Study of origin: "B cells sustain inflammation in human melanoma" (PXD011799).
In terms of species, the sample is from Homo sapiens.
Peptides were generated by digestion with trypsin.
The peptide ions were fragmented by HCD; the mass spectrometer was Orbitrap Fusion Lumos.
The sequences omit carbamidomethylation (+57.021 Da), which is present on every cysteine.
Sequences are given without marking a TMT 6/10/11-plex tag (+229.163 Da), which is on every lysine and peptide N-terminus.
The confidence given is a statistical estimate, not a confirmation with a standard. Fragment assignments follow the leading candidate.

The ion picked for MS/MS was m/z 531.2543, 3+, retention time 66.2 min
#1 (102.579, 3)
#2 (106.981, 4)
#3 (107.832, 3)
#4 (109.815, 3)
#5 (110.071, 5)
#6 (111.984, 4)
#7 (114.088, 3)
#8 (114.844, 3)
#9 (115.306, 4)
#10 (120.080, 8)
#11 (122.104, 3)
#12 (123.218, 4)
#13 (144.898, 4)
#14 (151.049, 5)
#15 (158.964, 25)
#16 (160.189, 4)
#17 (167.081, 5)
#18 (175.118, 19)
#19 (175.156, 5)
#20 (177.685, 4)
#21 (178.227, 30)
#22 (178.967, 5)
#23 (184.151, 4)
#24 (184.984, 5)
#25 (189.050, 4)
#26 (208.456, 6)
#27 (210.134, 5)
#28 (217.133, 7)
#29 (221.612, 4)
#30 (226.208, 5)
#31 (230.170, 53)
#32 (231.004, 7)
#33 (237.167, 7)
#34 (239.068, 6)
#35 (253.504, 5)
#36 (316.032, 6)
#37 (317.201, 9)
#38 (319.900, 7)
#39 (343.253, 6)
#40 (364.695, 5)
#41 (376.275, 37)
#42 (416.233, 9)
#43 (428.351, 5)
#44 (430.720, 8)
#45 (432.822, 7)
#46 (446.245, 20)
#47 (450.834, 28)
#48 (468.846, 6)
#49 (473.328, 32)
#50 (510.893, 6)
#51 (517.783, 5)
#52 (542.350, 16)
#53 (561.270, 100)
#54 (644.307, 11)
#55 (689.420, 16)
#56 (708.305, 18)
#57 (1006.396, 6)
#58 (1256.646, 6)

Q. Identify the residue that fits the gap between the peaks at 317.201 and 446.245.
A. The two peaks differ by 129.044; this matches glutamate (E), residue mass 129.043.

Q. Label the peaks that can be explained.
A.
376.275 y1 +K
473.328 y2 +P
237.167 y2²⁺
317.201 b1 +S
446.245 b2 +E
561.270 b3 +D
708.305 b4 +M[Oxidation]
542.350 y3-H3PO4
689.420 y4-H3PO4
644.307 b4-CH4SO
120.080 immonium F
230.170 tag ion

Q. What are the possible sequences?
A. SEDM[Oxidation]PFS[Phospho]PK
How sure: 99%

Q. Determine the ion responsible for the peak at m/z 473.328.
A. The ion y2 gives the peak at m/z 473.328; it corresponds to the last 2 residues (PK), charge 1+.

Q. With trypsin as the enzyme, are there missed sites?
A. Zero missed sites.